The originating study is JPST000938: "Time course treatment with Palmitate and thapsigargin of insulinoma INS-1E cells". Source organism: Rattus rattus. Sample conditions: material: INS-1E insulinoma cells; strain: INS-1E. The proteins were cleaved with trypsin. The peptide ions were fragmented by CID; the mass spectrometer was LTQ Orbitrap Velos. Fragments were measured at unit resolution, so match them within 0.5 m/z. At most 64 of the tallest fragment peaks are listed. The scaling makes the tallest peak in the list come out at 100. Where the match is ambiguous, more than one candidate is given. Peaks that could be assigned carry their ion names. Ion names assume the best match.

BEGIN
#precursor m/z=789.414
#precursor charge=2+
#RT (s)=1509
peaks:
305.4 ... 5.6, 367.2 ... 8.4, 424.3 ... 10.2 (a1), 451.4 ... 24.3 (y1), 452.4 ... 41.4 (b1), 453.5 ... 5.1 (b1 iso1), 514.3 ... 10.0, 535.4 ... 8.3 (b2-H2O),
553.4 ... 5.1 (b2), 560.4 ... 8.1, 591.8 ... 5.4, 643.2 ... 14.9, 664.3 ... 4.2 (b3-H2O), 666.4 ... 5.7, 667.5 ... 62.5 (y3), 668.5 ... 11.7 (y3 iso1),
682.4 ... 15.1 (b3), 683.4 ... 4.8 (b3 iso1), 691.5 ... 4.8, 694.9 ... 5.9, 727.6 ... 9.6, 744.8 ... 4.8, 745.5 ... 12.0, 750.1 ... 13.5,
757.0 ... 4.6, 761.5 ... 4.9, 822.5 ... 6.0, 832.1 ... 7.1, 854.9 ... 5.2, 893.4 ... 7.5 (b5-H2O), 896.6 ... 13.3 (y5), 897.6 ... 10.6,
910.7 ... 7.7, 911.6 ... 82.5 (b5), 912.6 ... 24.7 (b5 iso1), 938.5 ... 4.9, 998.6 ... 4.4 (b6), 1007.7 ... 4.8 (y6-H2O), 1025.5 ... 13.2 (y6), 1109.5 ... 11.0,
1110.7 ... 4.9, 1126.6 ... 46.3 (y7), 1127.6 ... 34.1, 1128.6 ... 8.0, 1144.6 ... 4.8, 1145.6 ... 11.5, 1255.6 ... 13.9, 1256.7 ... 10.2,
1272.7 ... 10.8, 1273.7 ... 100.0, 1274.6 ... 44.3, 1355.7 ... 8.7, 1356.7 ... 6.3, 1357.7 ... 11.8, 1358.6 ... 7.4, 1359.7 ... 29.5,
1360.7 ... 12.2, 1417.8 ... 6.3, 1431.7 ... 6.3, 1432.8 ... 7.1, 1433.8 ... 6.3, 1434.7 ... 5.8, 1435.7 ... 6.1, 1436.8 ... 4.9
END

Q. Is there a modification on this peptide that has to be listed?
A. Yes: an iTRAQ 8-plex tag on the N-terminus and an iTRAQ 8-plex tag on K8.

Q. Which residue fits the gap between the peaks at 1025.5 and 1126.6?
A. The peaks are 101.1 apart, matching threonine (T) with residue mass 101.0.

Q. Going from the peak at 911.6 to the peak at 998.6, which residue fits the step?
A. The interval measures 87.0 and matches serine (S), residue mass 87.0.

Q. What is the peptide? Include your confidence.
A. [iTRAQ8plex]-FTENDSEK[iTRAQ8plex]
ID confidence: high

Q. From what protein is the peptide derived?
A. Beta-catenin-like protein 1 (Ctnnbl1, Q4V8K2, Rattus norvegicus), residues 430 to 437.

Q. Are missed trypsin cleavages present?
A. None present.

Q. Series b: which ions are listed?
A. b1, b2, b3, b5 and b6.